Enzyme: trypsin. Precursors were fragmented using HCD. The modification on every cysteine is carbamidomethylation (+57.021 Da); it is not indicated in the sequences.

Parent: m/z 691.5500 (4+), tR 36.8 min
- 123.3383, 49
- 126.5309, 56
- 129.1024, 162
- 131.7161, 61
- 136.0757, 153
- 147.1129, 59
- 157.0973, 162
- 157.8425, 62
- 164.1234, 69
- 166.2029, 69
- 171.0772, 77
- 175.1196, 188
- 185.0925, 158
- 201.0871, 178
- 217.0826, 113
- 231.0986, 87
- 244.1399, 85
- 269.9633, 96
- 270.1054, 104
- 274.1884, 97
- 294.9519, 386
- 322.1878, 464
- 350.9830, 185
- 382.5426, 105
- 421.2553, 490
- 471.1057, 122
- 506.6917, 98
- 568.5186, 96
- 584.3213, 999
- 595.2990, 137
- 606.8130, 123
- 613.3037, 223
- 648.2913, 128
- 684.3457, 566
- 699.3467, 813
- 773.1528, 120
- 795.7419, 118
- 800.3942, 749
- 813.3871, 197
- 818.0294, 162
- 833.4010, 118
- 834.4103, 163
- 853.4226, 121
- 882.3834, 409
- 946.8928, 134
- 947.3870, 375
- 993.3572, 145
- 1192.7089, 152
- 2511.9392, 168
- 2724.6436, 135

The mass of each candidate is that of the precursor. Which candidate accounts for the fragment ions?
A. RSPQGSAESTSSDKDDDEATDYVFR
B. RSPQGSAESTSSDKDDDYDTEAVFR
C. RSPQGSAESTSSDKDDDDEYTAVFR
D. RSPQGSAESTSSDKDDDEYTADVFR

(A)

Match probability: 0.90
Ions assigned: 136.0757 -> imm. Y, 157.0973 -> int SP-CO, 175.1196 -> y1, 185.0925 -> int SP, 201.0871 -> int AE, 217.0826 -> int ES, 244.1399 -> b2, 322.1878 -> y2, 421.2553 -> y3, 584.3213 -> y4, 595.2990 -> b6-H2O, 613.3037 -> b6, 684.3457 -> b7, 699.3467 -> y5, 800.3942 -> y6, 813.3871 -> b8, 853.4226 -> y7-H2O, 946.8928 -> b18^2